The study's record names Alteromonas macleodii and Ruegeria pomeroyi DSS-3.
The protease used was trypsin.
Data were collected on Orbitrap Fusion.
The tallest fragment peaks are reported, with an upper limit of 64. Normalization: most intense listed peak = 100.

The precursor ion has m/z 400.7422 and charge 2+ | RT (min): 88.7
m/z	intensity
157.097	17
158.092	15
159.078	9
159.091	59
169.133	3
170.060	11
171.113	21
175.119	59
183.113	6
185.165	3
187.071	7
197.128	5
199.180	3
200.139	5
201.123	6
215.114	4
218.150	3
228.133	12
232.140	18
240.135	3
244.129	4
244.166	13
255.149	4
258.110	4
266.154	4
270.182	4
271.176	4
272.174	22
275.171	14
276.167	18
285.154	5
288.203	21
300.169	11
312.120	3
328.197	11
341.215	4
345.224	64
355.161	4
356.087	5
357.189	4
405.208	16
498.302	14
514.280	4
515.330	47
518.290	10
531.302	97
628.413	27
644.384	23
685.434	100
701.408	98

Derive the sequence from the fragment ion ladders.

The precursor is at m/z 400.7422, its charge is 2+, and its neutral mass is 799.470 Da.

For the y series, read from the C-terminus and start from water plus a proton (19.018):
y1 175.119: +156.101 = R
y2 232.140: +57.021 = G
y3 345.224: +113.084 = L/I
y4 531.302: +186.078 = W
y5 644.384: +113.082 = L/I
y6 701.408: +57.024 = G
The last y ion falls 99.07 short of MH+, which corresponds to V

Take a proton (1.007) as the start and read the b series from the N-terminus:
b? 157.097: +156.090 = a mass that would fit R, or G + V
b? 270.182: +113.085 = L/I

Match: VGLWLGR, calculated mass 799.470 Da. The mass differences alone cannot distinguish L from I.

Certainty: 99%
Ions assigned: {"175.119": "y1", "232.140": "y2", "345.224": "y3", "531.302": "y4", "266.154": "y4++", "644.384": "y5", "701.408": "y6", "157.097": "b2", "270.182": "b3", "158.092": "y1-NH3", "215.114": "y2-NH3", "328.197": "y3-NH3", "514.280": "y4-NH3", "171.113": "internal GL", "272.174": "internal LW-CO", "300.169": "internal LW", "357.189": "internal GLW", "159.091": "Imm-W"}